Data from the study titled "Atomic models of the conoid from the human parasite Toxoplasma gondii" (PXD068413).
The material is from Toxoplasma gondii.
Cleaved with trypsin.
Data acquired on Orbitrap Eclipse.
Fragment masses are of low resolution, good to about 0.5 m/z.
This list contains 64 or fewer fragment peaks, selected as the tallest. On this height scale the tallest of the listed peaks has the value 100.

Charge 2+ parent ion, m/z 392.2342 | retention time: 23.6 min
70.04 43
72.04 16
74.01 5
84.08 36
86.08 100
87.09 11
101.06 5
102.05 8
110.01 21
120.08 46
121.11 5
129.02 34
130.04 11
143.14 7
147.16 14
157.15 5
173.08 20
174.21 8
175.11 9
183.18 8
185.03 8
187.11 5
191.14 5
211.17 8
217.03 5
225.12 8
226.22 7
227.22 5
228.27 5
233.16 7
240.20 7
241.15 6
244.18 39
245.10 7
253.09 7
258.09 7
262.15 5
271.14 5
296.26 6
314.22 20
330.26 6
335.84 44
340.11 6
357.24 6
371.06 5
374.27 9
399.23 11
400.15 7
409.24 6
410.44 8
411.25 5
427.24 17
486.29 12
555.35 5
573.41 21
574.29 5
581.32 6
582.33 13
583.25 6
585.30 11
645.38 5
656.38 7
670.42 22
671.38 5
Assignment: IPSELPK (0.98)
Molecular formula: C36H62N8O11
Error: +0.1 ppm
Share of listed intensity explained: 32%
Backbone bonds with an ion: 6 of 6
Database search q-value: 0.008
Observed mass: 782.454 Da
Residues whose order the peaks leave open: none
Fragment annotation:
| m/z | ion |
|---|---|
| 147.16 | y1 |
| 244.18 | y2 |
| 357.24 | y3 |
| 486.29 | y4 |
| 573.41 | y5 |
| 670.42 | y6 |
| 335.84 | y6^2+ |
| 211.17 | b2 |
| 427.24 | b4 |
| 555.35 | y5-18 |
| 409.24 | b4-18 |
| 183.18 | a2 |
| 399.23 | a4 |
| 70.04 | imm. P |
| 574.29 | y5 isotope |
| 671.38 | y6 isotope |